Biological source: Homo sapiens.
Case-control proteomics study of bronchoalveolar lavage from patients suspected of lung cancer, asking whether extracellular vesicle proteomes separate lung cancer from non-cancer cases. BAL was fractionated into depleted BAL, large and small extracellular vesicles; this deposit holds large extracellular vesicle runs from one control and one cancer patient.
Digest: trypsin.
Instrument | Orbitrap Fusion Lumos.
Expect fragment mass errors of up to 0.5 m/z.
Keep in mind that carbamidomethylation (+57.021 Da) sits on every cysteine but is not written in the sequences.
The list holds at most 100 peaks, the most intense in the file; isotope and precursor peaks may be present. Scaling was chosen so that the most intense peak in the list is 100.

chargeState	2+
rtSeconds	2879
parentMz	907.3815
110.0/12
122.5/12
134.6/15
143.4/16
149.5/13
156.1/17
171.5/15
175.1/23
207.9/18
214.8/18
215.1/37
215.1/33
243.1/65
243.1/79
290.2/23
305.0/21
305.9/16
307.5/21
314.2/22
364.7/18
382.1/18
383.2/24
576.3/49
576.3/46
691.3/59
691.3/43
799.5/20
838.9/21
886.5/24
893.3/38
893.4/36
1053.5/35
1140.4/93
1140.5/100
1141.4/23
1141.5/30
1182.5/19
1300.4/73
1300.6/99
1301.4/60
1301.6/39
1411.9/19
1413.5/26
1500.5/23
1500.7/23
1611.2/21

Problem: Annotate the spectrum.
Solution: 175.1 y1 +R, 576.3 y4 +CLQ, 691.3 y5 +D, 893.3 y7 +SD, 1053.5 y8 +C, 1140.5 y9 +S, 1300.6 y10 +C, 1413.5 y11 +L, 1500.5 y12 +S, 243.1 b2 +LE, 314.2 b3 +A, 383.2 b4-H2O, 215.1 a2, 1141.4 y9 M+1, 1301.4 y10 M+1

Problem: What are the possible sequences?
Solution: LEASLCSCSDDCLQR
Certainty: 0.99
Could also be: none

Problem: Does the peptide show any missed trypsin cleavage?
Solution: No missed cleavages.

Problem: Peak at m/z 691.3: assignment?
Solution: The identity of the m/z 691.3 peak is y5: the last 5 residues (DCLQR), charge 1+.